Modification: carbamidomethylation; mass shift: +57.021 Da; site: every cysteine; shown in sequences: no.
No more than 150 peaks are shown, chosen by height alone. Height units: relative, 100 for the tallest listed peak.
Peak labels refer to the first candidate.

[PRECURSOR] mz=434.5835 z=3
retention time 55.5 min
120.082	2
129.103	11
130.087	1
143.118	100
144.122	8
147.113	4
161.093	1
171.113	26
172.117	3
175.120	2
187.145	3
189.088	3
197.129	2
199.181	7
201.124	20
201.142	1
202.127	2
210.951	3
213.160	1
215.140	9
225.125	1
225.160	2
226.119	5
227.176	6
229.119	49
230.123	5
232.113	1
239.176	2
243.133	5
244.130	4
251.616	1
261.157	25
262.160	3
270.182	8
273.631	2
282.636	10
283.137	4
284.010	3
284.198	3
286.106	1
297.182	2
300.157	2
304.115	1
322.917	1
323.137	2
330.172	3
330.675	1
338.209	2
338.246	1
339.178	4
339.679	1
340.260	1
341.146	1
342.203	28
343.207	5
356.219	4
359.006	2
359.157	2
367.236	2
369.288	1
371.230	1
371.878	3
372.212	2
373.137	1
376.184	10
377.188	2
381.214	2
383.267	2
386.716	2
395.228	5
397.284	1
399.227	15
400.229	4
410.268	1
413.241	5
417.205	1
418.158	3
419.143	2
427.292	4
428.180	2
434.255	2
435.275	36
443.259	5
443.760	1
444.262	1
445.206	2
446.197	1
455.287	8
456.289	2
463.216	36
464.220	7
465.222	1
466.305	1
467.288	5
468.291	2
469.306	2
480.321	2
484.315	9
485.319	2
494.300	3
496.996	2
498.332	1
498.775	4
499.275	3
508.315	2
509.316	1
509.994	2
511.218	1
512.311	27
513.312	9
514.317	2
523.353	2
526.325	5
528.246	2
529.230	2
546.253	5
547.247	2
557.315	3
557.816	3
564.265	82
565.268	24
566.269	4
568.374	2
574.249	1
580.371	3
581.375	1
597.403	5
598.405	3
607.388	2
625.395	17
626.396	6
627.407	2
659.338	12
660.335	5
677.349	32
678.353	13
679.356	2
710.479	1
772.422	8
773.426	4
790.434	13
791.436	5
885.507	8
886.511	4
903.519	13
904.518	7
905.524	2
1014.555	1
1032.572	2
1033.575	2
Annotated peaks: 143.118 is a2, 564.265 is y5, 229.119 is int. VE, 463.216 is y4, 677.349 is y6, 342.203 is int. IVE, 512.311 is b5, 171.113 is b2, 261.157 is y2, 565.268 is y5 isotope, 201.124 is int. VE-CO, 625.395 is b6, 399.227 is b4, 903.519 is y8, 790.434 is y7, 678.353 is y6 isotope, 659.338 is y6-H2O, 129.103 is y1-H2O, 282.636 is y5^2+, 376.184 is y3, 484.315 is a5, 215.140 is int. LT, 513.312 is b5 isotope, 885.507 is y8-H2O, 270.182 is b3, 772.422 is y7-H2O, 144.122 is a2 isotope, 455.287 is int. IVEL, 464.220 is y4 isotope, 199.181 is int. LL-CO, 904.518 is y8 isotope, 626.396 is b6 isotope, 227.176 is int. LL, 243.133 is int. EL, 597.403 is a6, 546.253 is y5-H2O, 343.207 is int. IVE isotope, 791.436 is y7 isotope, 230.123 is int. VE isotope, 443.259 is y8-H2O^2+, 886.511 is y8-H2O isotope, 566.269 is y5 2nd isotope, 244.130 is y2-NH3, 283.137 is y5^2+ isotope, 773.426 is y7-H2O isotope, 400.229 is b4 isotope, 339.178 is y6^2+, 356.219 is int. ELL, 147.113 is y1, 330.172 is y6-H2O^2+, 494.300 is b5-H2O, 262.160 is y2 isotope, 557.315 is y10-H2O^2+, 598.405 is a6 isotope, 172.117 is b2 isotope, 187.145 is int. LT-CO, 189.088 is int. TS, 418.158 is int. TSDN, 557.816 is y10-H2O^2+ isotope, 273.631 is y5-H2O^2+, 338.209 is int. ELL-H2O, 679.356 is y6 2nd isotope, 386.716 is y7-H2O^2+, 514.317 is b5 2nd isotope, 377.188 is y3 isotope, 456.289 is int. IVEL isotope, 202.127 is int. VE-CO isotope, 359.157 is y3-NH3, 485.319 is a5 isotope, 607.388 is b6-H2O, 469.306 is int. ELLL, 381.214 is b4-H2O, 905.524 is y8 2nd isotope, 445.206 is y4-H2O, 197.129 is int. LT-H2O, 130.087 is y1-NH3, 339.679 is y6^2+ isotope, 1014.555 is y9-H2O, 304.115 is int. TSD, 161.093 is int. TS-CO, 443.760 is y8-H2O^2+ isotope, 340.260 is int. LLL, 371.230 is a4, 286.106 is int. TSD-H2O, 225.125 is int. EL-H2O, 330.675 is y6-H2O^2+ isotope, 465.222 is y4 2nd isotope, 232.113 is y4^2+, 213.160 is int. IV, 444.262 is y8-H2O^2+ 2nd isotope
Plausible peptides:
* GIVELLLTSDNK (confidence 99%)
PTMs: none | Chemical formula: C57H100N14O20 | Calculated mass: 1300.7238 Da | Precursor error: +3.7 ppm | Protein match: Beta-galactosidase-1-like protein 2 (GLB1L2, Q8IW92) | Protein positions: 223-234 | Protein's organism: Homo sapiens | Observed mass: 1300.729 Da

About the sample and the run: The sample derives from Homo sapiens. Peptides were generated by digestion with trypsin. Precursors were fragmented using HCD.